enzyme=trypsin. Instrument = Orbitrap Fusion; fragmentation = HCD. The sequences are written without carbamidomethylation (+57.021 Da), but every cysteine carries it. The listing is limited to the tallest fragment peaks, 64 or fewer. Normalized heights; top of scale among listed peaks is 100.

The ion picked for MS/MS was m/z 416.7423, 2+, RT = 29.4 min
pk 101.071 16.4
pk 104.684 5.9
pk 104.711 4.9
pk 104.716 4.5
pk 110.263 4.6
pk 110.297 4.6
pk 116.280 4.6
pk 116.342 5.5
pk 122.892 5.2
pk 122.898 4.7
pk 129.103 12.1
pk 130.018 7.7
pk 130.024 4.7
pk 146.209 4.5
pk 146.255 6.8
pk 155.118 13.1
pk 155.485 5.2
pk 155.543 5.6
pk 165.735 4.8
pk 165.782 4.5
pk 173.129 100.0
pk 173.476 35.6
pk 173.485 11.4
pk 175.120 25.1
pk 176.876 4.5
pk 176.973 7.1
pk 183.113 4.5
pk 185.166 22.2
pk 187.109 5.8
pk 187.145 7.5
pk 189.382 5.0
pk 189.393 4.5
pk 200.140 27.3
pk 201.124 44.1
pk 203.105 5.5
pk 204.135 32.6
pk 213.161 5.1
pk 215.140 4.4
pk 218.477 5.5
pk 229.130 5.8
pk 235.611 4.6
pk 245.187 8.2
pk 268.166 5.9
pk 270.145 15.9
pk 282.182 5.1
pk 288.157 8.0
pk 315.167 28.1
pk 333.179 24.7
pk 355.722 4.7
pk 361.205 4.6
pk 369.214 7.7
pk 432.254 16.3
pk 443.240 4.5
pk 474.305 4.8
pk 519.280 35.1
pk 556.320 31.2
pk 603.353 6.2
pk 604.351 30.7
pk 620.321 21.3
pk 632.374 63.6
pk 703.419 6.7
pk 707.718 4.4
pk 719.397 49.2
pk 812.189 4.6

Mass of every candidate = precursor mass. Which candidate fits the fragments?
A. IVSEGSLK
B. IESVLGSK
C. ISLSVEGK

Answer: C

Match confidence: confident
Annotation:
a2+: 173.129
y7+: 719.397
b2+: 201.124
y5+: 519.280
y2+: 204.135
y3-H2O+: 315.167
y3+: 333.179
internal-SLS-H2O: 270.145
y1-H2O+: 129.103
internal-SLS: 288.157
y2-NH3+: 187.109
b2-H2O+: 183.113